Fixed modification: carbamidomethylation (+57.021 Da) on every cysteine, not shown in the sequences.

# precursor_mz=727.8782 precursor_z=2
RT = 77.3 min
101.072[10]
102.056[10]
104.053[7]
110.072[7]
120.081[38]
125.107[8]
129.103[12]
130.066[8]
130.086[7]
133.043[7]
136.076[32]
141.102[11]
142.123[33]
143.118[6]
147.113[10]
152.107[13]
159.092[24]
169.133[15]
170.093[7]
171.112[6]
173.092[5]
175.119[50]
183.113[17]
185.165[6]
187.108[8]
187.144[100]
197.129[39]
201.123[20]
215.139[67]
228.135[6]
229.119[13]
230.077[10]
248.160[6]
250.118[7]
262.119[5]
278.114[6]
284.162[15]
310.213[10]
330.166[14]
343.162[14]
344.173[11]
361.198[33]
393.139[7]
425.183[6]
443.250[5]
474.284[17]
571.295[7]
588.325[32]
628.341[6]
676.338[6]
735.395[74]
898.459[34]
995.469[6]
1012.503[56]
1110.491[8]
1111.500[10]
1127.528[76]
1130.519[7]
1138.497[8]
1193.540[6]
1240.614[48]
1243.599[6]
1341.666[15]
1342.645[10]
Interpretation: LTLDNYFNLWR
Confidence: very strong
Chemical formula: C69H99N17O18 | Error: +4.4 ppm | Share of listed intensity explained: 75%
Assigned peaks:
175.12 → y1+
361.20 → y2+
474.28 → y3+
588.33 → y4+
735.40 → y5+
898.46 → y6+
1012.50 → y7+
1127.53 → y8+
1240.61 → y9+
1341.67 → y10+
215.14 → b2+
443.25 → b4+
344.17 → y2-NH3+
571.30 → y4-NH3+
995.47 → y7-NH3+
197.13 → b2-H2O+
310.21 → b3-H2O+
187.14 → a2+
201.12 → int LD-CO
228.14 → int NL
229.12 → int LD
230.08 → int DN
250.12 → int NY-CO
262.12 → int FN
278.11 → int NY
330.17 → int TLD
343.16 → int LDN
393.14 → int DNY
425.18 → int NYF
120.08 → imm(F)
136.08 → imm(Y)
159.09 → imm(W)

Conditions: Proteins were proteolysed with trypsin. Which fragmentation method? HCD.